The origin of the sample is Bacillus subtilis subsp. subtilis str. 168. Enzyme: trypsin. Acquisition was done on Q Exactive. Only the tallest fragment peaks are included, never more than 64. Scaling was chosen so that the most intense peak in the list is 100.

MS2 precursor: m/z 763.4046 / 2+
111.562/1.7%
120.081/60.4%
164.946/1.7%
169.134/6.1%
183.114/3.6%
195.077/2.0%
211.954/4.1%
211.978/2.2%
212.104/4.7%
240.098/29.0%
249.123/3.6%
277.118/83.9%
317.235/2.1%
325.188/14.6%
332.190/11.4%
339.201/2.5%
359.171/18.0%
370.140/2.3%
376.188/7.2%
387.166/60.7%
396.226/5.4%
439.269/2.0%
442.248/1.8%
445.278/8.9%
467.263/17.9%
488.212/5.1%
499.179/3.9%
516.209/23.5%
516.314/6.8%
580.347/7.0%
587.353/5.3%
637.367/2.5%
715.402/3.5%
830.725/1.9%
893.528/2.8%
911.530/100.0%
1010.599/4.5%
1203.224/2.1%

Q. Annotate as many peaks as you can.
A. y3 +GQK = 332.190, y4 +I = 445.278, y5 +A = 516.314, y6 +A = 587.353, y9 +PVQ = 911.530, y10 +V = 1010.599, b2 +[Gln->pyro-Glu]-QQ = 240.098, b3 +F = 387.166, b4 +E = 516.209, b3-NH3 = 370.140, b4-NH3 = 499.179, a2 = 212.104, a3 = 359.171, a4 = 488.212, int. FE-CO = 249.123, int. FE = 277.118, int. PVQ = 325.188, int. FEV = 376.188, int. PVQA = 396.226, int. PVQAA = 467.263, int. PVQAAI = 580.347, immonium F = 120.081

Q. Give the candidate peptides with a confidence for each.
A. [Gln->pyro-Glu]-QQFEVPVQAAIGQK (prob. 0.99)

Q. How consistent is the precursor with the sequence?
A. The m/z calculates to 763.4041, so the error is +0.7 ppm.

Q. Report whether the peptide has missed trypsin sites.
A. None present.

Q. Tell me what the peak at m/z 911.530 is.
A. m/z: 911.530 | Ion: y9 | Description: the last 9 residues (PVQAAIGQK), charge 1+

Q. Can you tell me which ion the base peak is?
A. The m/z 911.530 peak is y9, meaning the last 9 residues (PVQAAIGQK), charge 1+.